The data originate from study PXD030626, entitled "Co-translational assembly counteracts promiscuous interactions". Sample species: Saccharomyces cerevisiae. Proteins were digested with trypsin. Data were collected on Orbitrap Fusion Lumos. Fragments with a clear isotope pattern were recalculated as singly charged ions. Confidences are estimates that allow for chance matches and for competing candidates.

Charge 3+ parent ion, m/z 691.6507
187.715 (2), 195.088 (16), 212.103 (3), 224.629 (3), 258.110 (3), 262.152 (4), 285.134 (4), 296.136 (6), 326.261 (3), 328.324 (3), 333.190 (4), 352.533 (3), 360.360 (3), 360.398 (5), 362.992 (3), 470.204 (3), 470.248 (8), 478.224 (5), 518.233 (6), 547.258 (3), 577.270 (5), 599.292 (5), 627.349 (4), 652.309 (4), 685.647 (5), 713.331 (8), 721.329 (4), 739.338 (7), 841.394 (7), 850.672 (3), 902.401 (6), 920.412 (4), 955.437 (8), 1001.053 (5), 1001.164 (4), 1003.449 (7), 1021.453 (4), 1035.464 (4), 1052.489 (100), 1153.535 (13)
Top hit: GHTSSISSYTPNQNEHASR (confidence 0.99)
Modifications: none
Molecular formula: C84H129N29O33
Calculated monoisotopic mass: 2071.9308 Da
Precursor mass error: -0.2 ppm
Matched intensity: 81%
Bond coverage: 12 of 18
Organism: Saccharomyces cerevisiae
Annotated peaks:
  195.088 b2
  212.103 internal-PN
  262.152 y2
  296.136 b3
  333.190 y3
  470.204 b5
  470.248 y4
  478.224 y8^2+
  518.233 y9-NH3^2+
  577.270 y10^2+
  599.292 y5
  652.309 b7-H2O
  685.647 p-H2O^3+
  713.331 y6
  739.338 b8-H2O
  841.394 y7
  902.401 b9-H2O
  920.412 b9
  955.437 y8
  1003.449 b10-H2O
  1021.453 b10
  1035.464 y9-NH3
  1052.489 y9
  1153.535 y10